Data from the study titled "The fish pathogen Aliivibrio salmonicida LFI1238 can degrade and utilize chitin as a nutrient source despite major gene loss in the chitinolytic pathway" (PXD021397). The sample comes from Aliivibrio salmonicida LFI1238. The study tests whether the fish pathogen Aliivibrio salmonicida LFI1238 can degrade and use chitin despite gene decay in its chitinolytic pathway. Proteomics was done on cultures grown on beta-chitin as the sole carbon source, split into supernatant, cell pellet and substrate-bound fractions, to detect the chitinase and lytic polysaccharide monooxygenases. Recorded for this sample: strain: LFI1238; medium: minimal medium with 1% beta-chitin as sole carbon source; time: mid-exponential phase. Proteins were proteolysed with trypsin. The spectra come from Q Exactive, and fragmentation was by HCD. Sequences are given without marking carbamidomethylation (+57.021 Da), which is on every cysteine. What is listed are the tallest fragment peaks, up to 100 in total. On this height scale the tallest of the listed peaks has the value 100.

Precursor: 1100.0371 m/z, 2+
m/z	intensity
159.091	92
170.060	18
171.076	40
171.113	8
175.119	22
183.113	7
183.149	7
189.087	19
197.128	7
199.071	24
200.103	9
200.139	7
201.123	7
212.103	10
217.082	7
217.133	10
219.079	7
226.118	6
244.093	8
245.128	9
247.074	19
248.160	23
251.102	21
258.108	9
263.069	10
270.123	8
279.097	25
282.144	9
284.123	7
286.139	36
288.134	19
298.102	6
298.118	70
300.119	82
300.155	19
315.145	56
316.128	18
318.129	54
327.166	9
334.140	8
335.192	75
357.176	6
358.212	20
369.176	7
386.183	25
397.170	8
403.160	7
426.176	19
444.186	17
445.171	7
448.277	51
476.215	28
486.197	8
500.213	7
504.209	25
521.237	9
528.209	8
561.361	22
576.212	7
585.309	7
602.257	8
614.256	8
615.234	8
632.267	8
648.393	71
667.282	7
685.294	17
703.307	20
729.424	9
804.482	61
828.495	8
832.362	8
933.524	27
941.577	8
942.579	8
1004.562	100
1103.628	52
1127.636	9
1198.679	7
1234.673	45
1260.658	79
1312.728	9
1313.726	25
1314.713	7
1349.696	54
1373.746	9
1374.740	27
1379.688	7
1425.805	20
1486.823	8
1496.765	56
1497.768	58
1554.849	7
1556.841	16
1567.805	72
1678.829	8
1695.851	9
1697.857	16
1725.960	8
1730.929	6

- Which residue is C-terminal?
  It is lysine (K).

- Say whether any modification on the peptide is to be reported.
  No modification to report.

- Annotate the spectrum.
    248.160 y2
  335.192 y3
  448.277 y4
  561.361 y5
  648.393 y6
  804.482 y8
  933.524 y9
  1004.562 y10
  1103.628 y11
  1234.673 y12
  1349.696 y13
  1496.765 y14
  1567.805 y15
  1695.851 y16
  189.087 b2
  318.129 b3
  504.209 b4
  632.267 b5
  703.307 b6
  1678.829 y16-NH3
  171.076 b2-H2O
  300.119 b3-H2O
  486.197 b4-H2O
  614.256 b5-H2O
  615.234 b5-NH3
  685.294 b6-H2O
  832.362 b7-H2O
  476.215 a4
  171.113 internal VA
  183.113 internal SL-H2O
  199.071 internal SE-H2O
  200.103 internal QA
  201.123 internal SL
  217.082 internal SE
  219.079 internal DM-CO
  247.074 internal DM
  258.108 internal AEG
  282.144 internal VAE-H2O
  286.139 internal EGV
  288.134 internal EW-CO
  298.118 internal EW-H2O
  300.155 internal VAE
  315.145 internal WQ
  316.128 internal EW
  334.140 internal AFD
  357.176 internal VAEG
  386.183 internal WQA
  403.160 internal SEW
  426.176 internal EWQ-H2O
  444.186 internal EWQ
  159.091 immonium W
  1497.768 y14 M+1

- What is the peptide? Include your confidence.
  {"TSEWQAFDMVAEGVSLLSTK": 0.99}